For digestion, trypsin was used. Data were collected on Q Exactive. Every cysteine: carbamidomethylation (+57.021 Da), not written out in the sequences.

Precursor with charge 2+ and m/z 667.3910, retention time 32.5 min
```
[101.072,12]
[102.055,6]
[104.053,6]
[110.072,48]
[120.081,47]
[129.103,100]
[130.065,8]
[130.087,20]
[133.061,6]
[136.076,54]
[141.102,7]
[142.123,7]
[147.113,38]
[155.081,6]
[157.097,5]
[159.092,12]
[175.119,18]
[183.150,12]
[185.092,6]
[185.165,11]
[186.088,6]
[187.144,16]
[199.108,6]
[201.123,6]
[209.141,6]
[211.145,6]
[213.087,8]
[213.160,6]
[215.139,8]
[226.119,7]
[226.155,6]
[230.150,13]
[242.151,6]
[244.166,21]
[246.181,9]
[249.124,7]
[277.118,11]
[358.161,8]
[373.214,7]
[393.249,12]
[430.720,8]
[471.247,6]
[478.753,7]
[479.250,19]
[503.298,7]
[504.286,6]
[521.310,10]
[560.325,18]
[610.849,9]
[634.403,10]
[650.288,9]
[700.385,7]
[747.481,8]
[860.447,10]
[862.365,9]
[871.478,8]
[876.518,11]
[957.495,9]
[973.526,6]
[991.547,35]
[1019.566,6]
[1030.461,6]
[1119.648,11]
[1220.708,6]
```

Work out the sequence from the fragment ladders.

Precursor m/z 667.3910 at 2+ works out to 1332.767 Da neutral mass.

y series (read from the C-terminus; start 19.018, water plus a proton):
y1 147.113: +128.095 = K
y2 246.181: +99.068 = V
y3 393.249: +147.068 = F
y4 521.310: +128.061 = Q
y5 634.403: +113.093 = L/I
y6 747.481: +113.078 = L/I
y7 876.518: +129.037 = E
y8 991.547: +115.029 = D
y9 1119.648: +128.101 = K
y10 1220.708: +101.060 = T
Difference between MH+ and the last y ion: 113.07 = L/I

With a proton (1.007) as the starting point, the b ladder from the N-terminus reads:
b2 215.139: +214.132 = perhaps L/I + T (order unknown)
b(n) 700.385: +485.246 = a gap that this step does not resolve

The spectrum matches ITKDELLQFVK, whose calculated mass is 1332.765 Da. The ladders do not distinguish L from I.

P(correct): 99%
Peaks accounted for: 147.113 -> y_1; 246.181 -> y_2; 393.249 -> y_3; 521.310 -> y_4; 634.403 -> y_5; 747.481 -> y_6; 876.518 -> y_7; 991.547 -> y_8; 1119.648 -> y_9; 560.325 -> y_9(2+); 1220.708 -> y_10; 610.849 -> y_10(2+); 215.139 -> b_2; 700.385 -> b_6; 129.103 -> y_1-H2O; 130.087 -> y_1-NH3; 503.298 -> y_4-H2O; 504.286 -> y_4-NH3; 973.526 -> y_8-H2O; 187.144 -> a_2; 358.161 -> internal-DEL; 471.247 -> internal-DELL; 101.072 -> Q immonium; 102.055 -> E immonium; 120.081 -> F immonium